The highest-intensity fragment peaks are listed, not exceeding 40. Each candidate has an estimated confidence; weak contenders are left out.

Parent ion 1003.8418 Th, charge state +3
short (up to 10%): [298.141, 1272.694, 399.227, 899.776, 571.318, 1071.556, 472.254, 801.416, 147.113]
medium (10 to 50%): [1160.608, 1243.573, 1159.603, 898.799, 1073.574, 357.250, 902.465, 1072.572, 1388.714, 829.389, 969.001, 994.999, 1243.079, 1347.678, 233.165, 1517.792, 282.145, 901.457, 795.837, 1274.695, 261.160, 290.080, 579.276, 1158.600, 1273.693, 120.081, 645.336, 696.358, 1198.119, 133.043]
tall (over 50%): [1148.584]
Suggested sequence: VSEPTTVPFDVRPGGVVHSFSQDVGPGNK, fairly high
Mods: none
Calculated mass: 3008.4992 Da
Precursor mass error: +1.5 ppm
Intensity explained: 36%
Backbone bonds with an ion: 8 of 28
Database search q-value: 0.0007
Source protein: Myeloid-derived growth factor (Mydgf, Q9CPT4)
Measured neutral mass: 3008.504 Da
Termini: one end was not made by the enzyme
Peaks accounted for:
  120.081 immonium F
  147.113 y1
  261.160 y2
  298.141 b3-H2O
  399.227 internal PTTV
  472.254 y5
  571.318 y6
  696.358 b7-H2O
  898.799 y26³⁺
  969.001 y19²⁺
  1148.584 y22²⁺
  1198.119 y23²⁺
  1347.678 y26²⁺

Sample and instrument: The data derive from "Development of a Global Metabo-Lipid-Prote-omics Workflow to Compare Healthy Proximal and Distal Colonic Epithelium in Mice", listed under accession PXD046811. The sample is from Mus musculus. The sample: genotype: wild type; health: healthy. Proteins were subjected to digestion with trypsin. Spectra from Q Exactive HF-X, fragmentation method HCD.